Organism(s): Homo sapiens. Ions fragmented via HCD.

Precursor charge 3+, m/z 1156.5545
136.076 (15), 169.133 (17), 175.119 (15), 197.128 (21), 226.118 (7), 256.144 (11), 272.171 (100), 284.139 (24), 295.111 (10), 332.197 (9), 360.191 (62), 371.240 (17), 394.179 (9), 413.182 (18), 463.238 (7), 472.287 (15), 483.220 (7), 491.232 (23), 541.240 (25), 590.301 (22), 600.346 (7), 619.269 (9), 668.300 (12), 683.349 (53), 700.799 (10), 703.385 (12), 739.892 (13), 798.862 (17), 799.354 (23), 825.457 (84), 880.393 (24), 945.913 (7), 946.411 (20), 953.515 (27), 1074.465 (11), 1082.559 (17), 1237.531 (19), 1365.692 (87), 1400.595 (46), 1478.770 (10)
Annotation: 175.119 (y1+), 272.171 (y2+), 371.240 (y3+), 472.287 (y4+), 600.346 (y5+), 825.457 (y7+), 953.515 (y8+), 1082.559 (y9+), 1365.692 (y11+), 683.349 (y11++), 1478.770 (y12+), 739.892 (y12++), 226.118 (b2+), 483.220 (b4+), 668.300 (b6+), 946.411 (b8+), 1074.465 (b9+), 1237.531 (b10+), 1400.595 (b11+), 169.133 (internal-PV-CO), 197.128 (internal-PV), 256.144 (internal-PW-CO), 284.139 (internal-PW), 295.111 (internal-YM), 360.191 (internal-YPV), 394.179 (internal-VYM), 413.182 (internal-PWE), 491.232 (internal-PVYM), 541.240 (internal-PWEQ), 590.301 (internal-PVYMV), 703.385 (internal-PVYMVL), 136.076 (Imm-Y)
Matches:
#1 PQEQGQMFQYYPVYMVLPWEQPQQTVPR [0.99]
PTMs: none
Calculated mass: 3466.6479 Da
Matched intensity: 89%
Source protein: Odontogenic ameloblast-associated protein (ODAM, A1E959)
Protein's organism: Homo sapiens
Observed mass: 3466.642 Da
Order taken from the database: P1-Q2, E3-Q4, G5-Q6, M7-F8, P12-V16, P18-W19, P22-Q23